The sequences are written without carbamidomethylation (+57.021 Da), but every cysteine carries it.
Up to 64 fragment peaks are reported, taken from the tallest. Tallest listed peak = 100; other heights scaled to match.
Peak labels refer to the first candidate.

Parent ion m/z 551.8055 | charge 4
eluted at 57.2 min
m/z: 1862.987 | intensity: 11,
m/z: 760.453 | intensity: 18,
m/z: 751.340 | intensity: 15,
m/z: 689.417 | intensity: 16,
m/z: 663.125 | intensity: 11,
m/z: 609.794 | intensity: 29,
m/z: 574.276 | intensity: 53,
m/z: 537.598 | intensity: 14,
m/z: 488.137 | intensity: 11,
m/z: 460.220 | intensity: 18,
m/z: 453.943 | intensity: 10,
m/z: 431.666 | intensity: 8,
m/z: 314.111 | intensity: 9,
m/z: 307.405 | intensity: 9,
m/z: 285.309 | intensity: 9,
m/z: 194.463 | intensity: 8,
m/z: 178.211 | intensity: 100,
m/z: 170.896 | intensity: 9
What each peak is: b9^2+ = 460.220 | b11^2+ = 574.276 | b12^2+ = 609.794 | y7 = 689.417 | b7 = 751.340 | y8 = 760.453
Best match: RGHDLGDPAIDALLAAGITTVK
Confidence: very likely
Modified residues: none | Share of listed intensity explained: 42% | Backbone bonds with an ion: 6 of 21 | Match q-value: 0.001 | Protein: DNA-directed RNA polymerase subunit beta' (rpoC, A0QS66) | Location: 939-960 | Neutral mass: 2203.193 Da | Specificity: one end was not made by the enzyme | Order not fixed by the main ion series: R1-D7, P8-A9, I10-D11, A16-K22

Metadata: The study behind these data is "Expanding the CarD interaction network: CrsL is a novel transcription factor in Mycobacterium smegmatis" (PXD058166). The sample material stems from Mycolicibacterium smegmatis. Conditions of this sample: material: cells; genotype: CarD-FLAG; treatment: anhydrotetracycline induction; dose: 1 ng/mL anhydrotetracycline; time: stationary phase (24 h); medium: Middlebrook 7H9 with 0.2% glycerol and 0.05% Tween 80; extract: anti-FLAG immunoprecipitation eluate. Proteins were subjected to digestion with trypsin. Instrument: Orbitrap Fusion Lumos, HCD.